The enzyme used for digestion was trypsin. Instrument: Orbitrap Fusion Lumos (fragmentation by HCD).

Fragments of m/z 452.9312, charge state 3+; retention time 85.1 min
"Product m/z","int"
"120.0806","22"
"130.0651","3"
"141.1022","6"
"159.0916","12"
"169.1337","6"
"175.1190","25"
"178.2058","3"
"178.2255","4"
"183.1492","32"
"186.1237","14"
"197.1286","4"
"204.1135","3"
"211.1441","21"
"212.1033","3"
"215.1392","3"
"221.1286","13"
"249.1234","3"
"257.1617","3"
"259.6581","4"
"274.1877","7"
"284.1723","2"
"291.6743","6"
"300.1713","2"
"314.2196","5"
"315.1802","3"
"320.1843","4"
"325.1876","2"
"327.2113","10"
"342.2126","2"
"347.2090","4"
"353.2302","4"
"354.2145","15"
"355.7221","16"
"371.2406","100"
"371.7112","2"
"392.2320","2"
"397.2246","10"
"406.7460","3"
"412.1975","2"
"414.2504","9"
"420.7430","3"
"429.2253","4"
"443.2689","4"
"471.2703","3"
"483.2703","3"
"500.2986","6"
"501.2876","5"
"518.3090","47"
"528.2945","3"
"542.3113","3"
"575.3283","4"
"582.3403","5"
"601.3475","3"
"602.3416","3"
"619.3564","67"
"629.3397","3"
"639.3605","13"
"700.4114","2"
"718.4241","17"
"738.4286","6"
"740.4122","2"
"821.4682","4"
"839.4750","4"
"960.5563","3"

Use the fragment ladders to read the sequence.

Precursor record: m/z 452.9312 | charge 3+ | neutral mass 1355.772 Da.

From a start of water plus a proton (19.018), the y ions read from the C-terminal end:
y1 175.1190: +156.1012 = R
y2 274.1877: +99.0687 = V
y3 371.2406: +97.0529 = P
y4 518.3090: +147.0684 = F
y5 619.3564: +101.0474 = T
y6 718.4241: +99.0677 = V
y(n) 960.5563: +242.1322 = possibly E + L/I, or K + N (order not shown)
From the last y ion to the intact peptide (MH+): 396.22 = a gap (residues unknown)

b ions read from the N-terminal end; the starting point is a proton (1.007):
b2 211.1441: +210.1368 = possibly L/I + P (order not shown)
b3 397.2246: +186.0805 = W
b(n) 639.3605: +242.1359 = possibly E + L/I, or K + N (order not shown)
b(n) 738.4286: +99.0681 = V
b(n) 839.4750: +101.0464 = T

From these steps alone: <gap 210.1368>W<gap 242.1359>VTFPVR.

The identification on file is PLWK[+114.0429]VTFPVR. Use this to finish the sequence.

PL accounts for the 210.1368 gap (calc. 210.137).
K[+114.0429] accounts for the 242.1359 gap (calc. 242.138).
Peptide mass: 1355.771 Da (calculated).

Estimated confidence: 0.99
Fragment ions:
- imm F, 120.0806
- imm W, 159.0916
- internal PV-CO, 169.1337
- y1, 175.1190
- a2, 183.1492
- y3++, 186.1237
- internal PV, 197.1286
- b2, 211.1441
- internal TF-CO, 221.1286
- internal TF, 249.1234
- y2-NH3, 257.1617
- y4++, 259.6581
- y2, 274.1877
- internal LW, 300.1713
- internal K[+114.0429]V-CO, 314.2196
- b4++, 320.1843
- internal K[+114.0429]V, 342.2126
- y3-H2O, 353.2302
- y3-NH3, 354.2145
- y3, 371.2406
- b3, 397.2246
- internal WK[+114.0429], 429.2253
- y4-H2O, 500.2986
- y4-NH3, 501.2876
- y4, 518.3090
- internal WK[+114.0429]V, 528.2945
- internal LWK[+114.0429], 542.3113
- y5-H2O, 601.3475
- y5, 619.3564
- internal WK[+114.0429]VT, 629.3397
- b4, 639.3605
- y6-H2O, 700.4114
- y6, 718.4241
- b5, 738.4286
- b6-H2O, 821.4682
- b6, 839.4750
- y7, 960.5563